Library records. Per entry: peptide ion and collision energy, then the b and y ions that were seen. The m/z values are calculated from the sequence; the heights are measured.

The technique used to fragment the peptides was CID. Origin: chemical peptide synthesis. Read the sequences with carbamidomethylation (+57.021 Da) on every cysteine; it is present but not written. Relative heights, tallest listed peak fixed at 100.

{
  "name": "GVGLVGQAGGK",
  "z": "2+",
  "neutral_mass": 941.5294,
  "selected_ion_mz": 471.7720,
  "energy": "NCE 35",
  "masses": [147.113,157.097,204.134,214.119,259.140,261.156,308.674,327.203,332.193,365.216,393.727,426.271,443.261,460.251,483.293,517.273,611.351,616.341,682.388,729.425,739.410,786.447,796.431],
  "heights": [1,7,4,9,1,6,2,41,6,2,25,74,1,5,2,100,3,93,5,5,5,38,1],
  "annotation": ["y1+","b2+","y2+","b3+","y6++","y3+","y7++","b4+","y4+","y8++","y9++","b5+","y10++","y5+","b6+","y6+","b7+","y7+","b8+","y8+","b9+","y9+","b10+"]
}

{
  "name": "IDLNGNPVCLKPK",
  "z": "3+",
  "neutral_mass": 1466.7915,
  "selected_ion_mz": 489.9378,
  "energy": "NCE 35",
  "masses": [147.113,186.634,229.118,243.176,244.166,323.191,342.202,372.261,421.252,456.245,478.273,485.345,506.784,513.267,563.805,612.824,620.348,627.310,645.375,661.350,677.861,724.362,744.444,823.431,841.496,955.539,983.461],
  "heights": [1,1,14,1,3,2,3,1,5,3,9,1,9,1,22,3,100,4,10,2,52,2,1,1,1,1,1],
  "annotation": ["y1+","y3++","b2+","y4++","y2+","y5++","b3+","y3+","y7++","b4+","y8++","y4+","y9++","b5+","y10++","b11++","y11++","b6+","y5+","b12++","y12++","b7+","y6+","b8+","y7+","y8+","b9+"]
}

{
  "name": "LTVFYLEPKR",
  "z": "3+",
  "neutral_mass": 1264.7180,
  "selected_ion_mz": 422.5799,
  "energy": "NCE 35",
  "masses": [152.111,175.119,200.637,215.139,265.158,303.214,314.207,321.700,400.267,403.232,461.276,476.766,526.300,529.309,576.824,624.339,642.393,737.423,805.457,866.466,952.525,1051.594],
  "heights": [3,1,2,16,1,1,1,1,2,8,1,23,100,2,23,1,1,1,1,1,1,1],
  "annotation": ["y2++","y1+","y3++","b2+","y4++","y2+","b3+","y5++","y3+","y6++","b4+","y7++","y8++","y4+","y9++","b5+","y5+","b6+","y6+","b7+","y7+","y8+"]
}

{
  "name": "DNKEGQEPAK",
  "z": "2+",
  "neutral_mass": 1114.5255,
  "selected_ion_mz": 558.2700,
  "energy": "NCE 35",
  "masses": [218.150,315.166,315.203,358.172,443.735,444.245,487.215,500.757,572.304,629.325,672.295,758.368,801.337,886.463,969.427],
  "heights": [2,13,13,4,35,35,10,100,3,22,1,37,8,5,4],
  "annotation": ["y2+","y6++","y3+","b3+","y8++","y4+","b4+","y9++","y5+","y6+","b6+","y7+","b7+","y8+","b9+"]
}

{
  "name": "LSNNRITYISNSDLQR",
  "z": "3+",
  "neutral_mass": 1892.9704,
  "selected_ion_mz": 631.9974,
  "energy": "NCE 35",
  "masses": [201.123,266.148,293.159,303.178,315.166,349.701,366.685,400.225,410.201,416.262,429.209,466.743,481.756,531.289,538.298,548.275,581.814,585.310,598.799,618.321,638.836,655.341,682.352,698.394,732.363,733.392,739.865,790.413,796.407,799.442,819.396,847.434,860.437,890.950,932.480,962.505,1075.589,1095.543,1162.621,1196.591,1276.664,1363.696,1465.776,1591.807],
  "heights": [3,1,1,8,2,2,7,7,15,19,2,16,59,45,50,12,42,8,10,39,6,6,30,12,78,38,17,5,11,18,100,28,23,9,17,39,18,5,4,1,1,1,1,1],
  "annotation": ["b2+","y4++","b5++","y2+","b3+","b6++","y6++","b7++","y7++","y3+","b4+","y8++","b8++","y4+","b9++","y9++","b10++","b5+","y10++","y5+","b11++","y11++","b12++","b6+","y6+","y12++","b13++","y13++","b14++","b7+","y7+","y14++","b15++","y15++","y8+","b8+","b9+","y9+","b10+","y10+","b11+","b12+","y12+","b14+"]
}